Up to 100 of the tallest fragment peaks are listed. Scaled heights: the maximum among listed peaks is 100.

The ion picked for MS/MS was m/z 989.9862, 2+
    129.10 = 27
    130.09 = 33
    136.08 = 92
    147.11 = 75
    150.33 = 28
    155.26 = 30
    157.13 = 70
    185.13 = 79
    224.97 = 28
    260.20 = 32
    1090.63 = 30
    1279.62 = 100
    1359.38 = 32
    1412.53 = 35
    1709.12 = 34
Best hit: ALTDDALTFDKDSYYIK (prob. 90%)
Mods: none
Matched intensity: 70%
Taxon: Bacillus subtilis
Order not shown by the fragments: A1-L2, T3-L7, T8-Y15
Fragment ions: 1279.62 y_10, 136.08 imm(Y), 185.13 b_2, 147.11 y_1, 157.13 a_2, 130.09 y_1-NH3, 260.20 y_2, 129.10 y_1-H2O

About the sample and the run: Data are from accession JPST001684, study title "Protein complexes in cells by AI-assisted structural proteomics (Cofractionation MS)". Derived from Bacillus subtilis subsp. subtilis str. 168. Conditions of this sample: strain: 168. Proteins were subjected to digestion with trypsin. Instrument | Q Exactive.